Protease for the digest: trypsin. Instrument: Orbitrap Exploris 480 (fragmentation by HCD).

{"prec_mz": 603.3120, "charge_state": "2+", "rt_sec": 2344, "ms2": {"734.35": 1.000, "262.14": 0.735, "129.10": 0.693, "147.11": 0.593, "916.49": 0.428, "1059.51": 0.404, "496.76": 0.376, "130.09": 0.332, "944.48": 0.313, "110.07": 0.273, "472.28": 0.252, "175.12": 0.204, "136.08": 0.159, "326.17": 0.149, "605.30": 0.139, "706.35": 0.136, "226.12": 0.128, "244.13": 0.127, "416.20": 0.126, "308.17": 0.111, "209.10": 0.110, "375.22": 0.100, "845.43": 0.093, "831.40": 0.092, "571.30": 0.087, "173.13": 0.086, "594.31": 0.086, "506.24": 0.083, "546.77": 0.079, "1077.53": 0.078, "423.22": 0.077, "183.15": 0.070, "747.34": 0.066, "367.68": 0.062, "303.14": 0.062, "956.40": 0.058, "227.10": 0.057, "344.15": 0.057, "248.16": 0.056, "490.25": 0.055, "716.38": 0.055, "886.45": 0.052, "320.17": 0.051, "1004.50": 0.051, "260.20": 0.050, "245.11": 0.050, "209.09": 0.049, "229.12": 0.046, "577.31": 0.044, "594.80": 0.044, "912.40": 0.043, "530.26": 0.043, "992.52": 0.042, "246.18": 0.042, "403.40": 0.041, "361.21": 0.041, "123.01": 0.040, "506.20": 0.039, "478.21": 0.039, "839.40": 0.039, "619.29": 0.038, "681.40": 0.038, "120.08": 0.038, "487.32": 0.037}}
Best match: YRGEVEPIDK (almost certain, 99%)
Intensity explained: 70%; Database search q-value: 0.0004; Measured neutral mass: 1204.609 Da
Interpreted peaks:
y1-H2O 129.10
y1-NH3 130.09
Y immonium 136.08
y1 147.11
internal EP-H2O 209.09
internal EP 227.10
internal EV 229.12
y2-H2O 244.13
y2-NH3 245.11
y2 262.14
b2-NH3 303.14
b2 320.17
internal VEP 326.17
b6++ 367.68
y3 375.22
b7++ 416.20
y4 472.28
b4 506.24
b9++ 530.26
a5 577.31
p-H2O++ 594.31
p-NH3++ 594.80
b5 605.30
a6 706.35
b6 734.35
b7 831.40
y8 886.45
a8 916.49
b8 944.48
b9 1059.51